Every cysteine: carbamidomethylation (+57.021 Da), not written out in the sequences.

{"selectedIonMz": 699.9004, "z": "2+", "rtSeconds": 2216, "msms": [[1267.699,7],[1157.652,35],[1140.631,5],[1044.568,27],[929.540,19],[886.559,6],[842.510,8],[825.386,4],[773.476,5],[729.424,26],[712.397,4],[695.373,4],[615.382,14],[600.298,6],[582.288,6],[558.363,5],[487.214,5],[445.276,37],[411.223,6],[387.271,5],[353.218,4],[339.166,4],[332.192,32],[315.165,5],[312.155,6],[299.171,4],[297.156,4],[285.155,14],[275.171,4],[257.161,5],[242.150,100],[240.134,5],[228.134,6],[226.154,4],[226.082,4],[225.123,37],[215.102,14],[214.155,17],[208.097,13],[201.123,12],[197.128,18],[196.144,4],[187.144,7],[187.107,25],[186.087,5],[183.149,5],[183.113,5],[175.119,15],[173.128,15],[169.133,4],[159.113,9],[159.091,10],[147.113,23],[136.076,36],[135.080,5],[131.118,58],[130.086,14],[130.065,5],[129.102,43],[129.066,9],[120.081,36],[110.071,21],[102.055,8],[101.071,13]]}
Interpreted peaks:
mz,ion
147.113,y1
275.171,y2
332.192,y3
445.276,y4
558.363,y5
615.382,y6
729.424,y7
842.510,y8
929.540,y9
1044.568,y10
1157.652,y11
242.150,b2
129.102,y1-H2O
130.086,y1-NH3
257.161,y2-H2O
315.165,y3-NH3
712.397,y7-NH3
1140.631,y11-NH3
1267.699,y12-H2O
225.123,b2-NH3
214.155,a2
173.128,int. SI-CO
183.113,int. SI-H2O
186.087,int. GQ
201.123,int. SI
228.134,int. IN
285.155,int. ING
299.171,int. IGQ
101.071,immonium Q
Potential peptides:
- IQIDSINGIIGQK | 99%
Elemental formula: C61H107N17O20
Mass error: -1.1 ppm
Intensity explained: 59%
From protein: Mediator of RNA polymerase II transcription subunit 17, putative (PF3D7_0520200, Q8I3Q8)
Residues: 169-181
Observed mass: 1397.786 Da
Stretches of unproven order: I1-Q2

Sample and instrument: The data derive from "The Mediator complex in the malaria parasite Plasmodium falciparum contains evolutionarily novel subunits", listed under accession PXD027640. The analysed material came from Plasmodium falciparum 3D7. Co-immunoprecipitation of HA-tagged PfMed31 from P. falciparum 3D7 parasites; bound proteins analysed by LC-MS/MS on a Q Exactive. Digestion: trypsin. Measurements were performed with Q Exactive as the instrument.